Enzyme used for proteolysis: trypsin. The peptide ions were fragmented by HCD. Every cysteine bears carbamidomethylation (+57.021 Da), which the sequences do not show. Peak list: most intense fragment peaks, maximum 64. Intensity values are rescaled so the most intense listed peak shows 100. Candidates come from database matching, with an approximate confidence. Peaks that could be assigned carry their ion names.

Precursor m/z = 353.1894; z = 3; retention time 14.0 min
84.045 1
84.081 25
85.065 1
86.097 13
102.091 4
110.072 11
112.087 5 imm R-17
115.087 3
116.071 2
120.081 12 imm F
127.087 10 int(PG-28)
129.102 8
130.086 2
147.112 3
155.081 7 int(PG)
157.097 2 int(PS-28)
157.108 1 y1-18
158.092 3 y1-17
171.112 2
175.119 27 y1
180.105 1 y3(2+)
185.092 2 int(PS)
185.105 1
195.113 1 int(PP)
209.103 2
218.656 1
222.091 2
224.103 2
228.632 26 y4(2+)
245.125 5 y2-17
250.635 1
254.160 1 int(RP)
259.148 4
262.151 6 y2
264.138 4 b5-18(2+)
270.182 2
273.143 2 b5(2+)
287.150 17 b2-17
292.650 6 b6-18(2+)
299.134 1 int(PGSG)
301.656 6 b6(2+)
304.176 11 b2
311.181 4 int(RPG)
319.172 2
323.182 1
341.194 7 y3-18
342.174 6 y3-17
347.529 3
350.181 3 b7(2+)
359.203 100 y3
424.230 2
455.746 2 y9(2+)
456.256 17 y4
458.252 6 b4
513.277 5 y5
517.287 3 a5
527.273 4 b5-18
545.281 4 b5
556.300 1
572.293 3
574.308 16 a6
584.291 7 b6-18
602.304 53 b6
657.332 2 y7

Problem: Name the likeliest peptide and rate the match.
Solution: FRPGSGPPSR
ID confidence: 99%
Lower-ranked matches: none close